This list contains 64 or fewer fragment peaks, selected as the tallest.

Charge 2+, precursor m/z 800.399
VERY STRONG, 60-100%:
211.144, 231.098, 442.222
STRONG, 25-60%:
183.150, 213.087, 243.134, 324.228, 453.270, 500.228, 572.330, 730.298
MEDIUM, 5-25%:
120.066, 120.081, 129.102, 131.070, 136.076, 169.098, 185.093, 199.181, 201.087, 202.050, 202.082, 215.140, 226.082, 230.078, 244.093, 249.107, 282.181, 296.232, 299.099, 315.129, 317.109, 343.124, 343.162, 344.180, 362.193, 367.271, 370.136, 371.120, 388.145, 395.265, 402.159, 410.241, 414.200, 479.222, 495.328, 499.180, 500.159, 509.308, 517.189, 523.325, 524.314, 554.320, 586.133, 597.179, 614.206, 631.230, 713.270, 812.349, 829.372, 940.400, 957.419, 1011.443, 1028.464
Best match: DNSAENVVGAAPLIET
Assignment confidence: 98%
Next best: nothing close
Modified residues: none | Formula: C67H110N18O27 | Intensity explained: 71% | Cleavages seen: 12 of 15 | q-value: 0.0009 | Protein: Vacuolar proton pump subunit B (AFUA_2G13240, Q4X0J7) | Position in protein: 491-506
Peak annotations:
mz,ion
231.098,y2-H2O
211.144,int. PL
183.150,int. PL-CO
572.330,y5
243.134,int. IE
324.228,int. PLI
453.270,int. PLIE
730.298,b7
299.099,b3-H2O
120.066,y1
282.181,int. APL
713.270,b7-NH3
215.140,int. IE-CO
1028.464,b11
249.107,y2
230.078,b2
370.136,b4-H2O
614.206,b6-NH3
554.320,y5-H2O
1011.443,b11-NH3
499.180,b5-H2O
957.419,b10
317.109,b3
395.265,int. APLI
343.162,int. ENV
315.129,int. AEN
362.193,y3
169.098,int. AP
344.180,y3-H2O
388.145,b4
631.230,b6
517.189,b5
812.349,b8-NH3
201.087,int. AE
402.159,int. NSAE
940.400,b10-NH3
371.120,b4-NH3
414.200,int. AENV
829.372,b8
202.082,a2
244.093,int. EN
226.082,int. EN-H2O
500.159,b5-NH3

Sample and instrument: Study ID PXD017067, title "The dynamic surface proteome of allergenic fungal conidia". Sample details: strain: CEA10; material: resting conidia. Proteins were cut into peptides with trypsin. Note that the instrument was Q Exactive.